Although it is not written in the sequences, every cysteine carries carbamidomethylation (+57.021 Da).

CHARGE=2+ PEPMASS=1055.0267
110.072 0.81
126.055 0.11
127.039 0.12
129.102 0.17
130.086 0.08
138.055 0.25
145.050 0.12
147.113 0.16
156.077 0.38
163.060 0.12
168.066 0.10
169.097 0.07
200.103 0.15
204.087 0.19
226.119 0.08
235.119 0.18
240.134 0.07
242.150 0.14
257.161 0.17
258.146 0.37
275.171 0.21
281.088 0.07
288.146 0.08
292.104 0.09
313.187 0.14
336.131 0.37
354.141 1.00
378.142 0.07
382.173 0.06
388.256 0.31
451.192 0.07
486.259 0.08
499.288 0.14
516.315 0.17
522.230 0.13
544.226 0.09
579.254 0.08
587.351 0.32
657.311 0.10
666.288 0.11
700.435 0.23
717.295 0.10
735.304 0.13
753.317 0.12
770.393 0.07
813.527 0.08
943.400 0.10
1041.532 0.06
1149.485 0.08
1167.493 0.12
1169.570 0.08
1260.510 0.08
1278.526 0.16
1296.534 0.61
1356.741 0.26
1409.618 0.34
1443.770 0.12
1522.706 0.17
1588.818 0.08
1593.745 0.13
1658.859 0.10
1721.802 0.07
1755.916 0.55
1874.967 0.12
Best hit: TDHPAGSSPTSEEILAQLQK
Estimated confidence: 99%
Also possible: none
PTMs: none | Chemical formula: C89H145N25O34 | Share of listed intensity explained: 79% | Backbone bonds with an ion: 14 of 19 | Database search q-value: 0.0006 | Source protein: Inositol polyphosphate 5-phosphatase K isoform X1 (LOC118269157, A0A9R0EKN6) | Protein positions: 191-210 | Order taken from the database: T1-H3, P9-E12
Labelled peaks:
110.072 0.81 H immonium
126.055 0.11 n/a
127.039 0.12 n/a
129.102 0.17 y1-H2O
130.086 0.08 y1-NH3
138.055 0.25 n/a
145.050 0.12 n/a
147.113 0.16 y1
156.077 0.38 n/a
163.060 0.12 n/a
168.066 0.10 n/a
169.097 0.07 int PA
200.103 0.15 int AQ
204.087 0.19 n/a
226.119 0.08 int PAG
235.119 0.18 int HP
240.134 0.07 n/a
242.150 0.14 int QL
257.161 0.17 y2-H2O
258.146 0.37 y2-NH3
275.171 0.21 y2
281.088 0.07 n/a
288.146 0.08 n/a
292.104 0.09 n/a
313.187 0.14 int LAQ
336.131 0.37 b3-H2O
354.141 1.00 b3
378.142 0.07 n/a
382.173 0.06 n/a
388.256 0.31 y3
451.192 0.07 b4
486.259 0.08 n/a
499.288 0.14 y4-NH3
516.315 0.17 y4
522.230 0.13 b5
544.226 0.09 int PTSEE
579.254 0.08 b6
587.351 0.32 y5
657.311 0.10 int PTSEEI
666.288 0.11 b7
700.435 0.23 y6
717.295 0.10 n/a
735.304 0.13 b8-H2O
753.317 0.12 b8
770.393 0.07 n/a
813.527 0.08 y7
943.400 0.10 n/a
1041.532 0.06 n/a
1149.485 0.08 b12-H2O
1167.493 0.12 b12
1169.570 0.08 n/a
1260.510 0.08 n/a
1278.526 0.16 b13-H2O
1296.534 0.61 b13
1356.741 0.26 y12
1409.618 0.34 b14
1443.770 0.12 y13
1522.706 0.17 b15
1588.818 0.08 n/a
1593.745 0.13 b16
1658.859 0.10 y16
1721.802 0.07 b17
1755.916 0.55 y17
1874.967 0.12 y18-H2O

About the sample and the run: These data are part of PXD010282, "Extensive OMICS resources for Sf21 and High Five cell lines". The study covers Spodoptera frugiperda and Trichoplusia ni. Sample details: strain: Sf21; material: cells; extract: tryptic peptides, high pH reversed-phase prefractionated; method: MaxQuant Andromeda peak list, HCD FTMS. The protease here was trypsin. Multiply charged fragments may be listed at their singly charged m/z, since the data were charge-deconvoluted.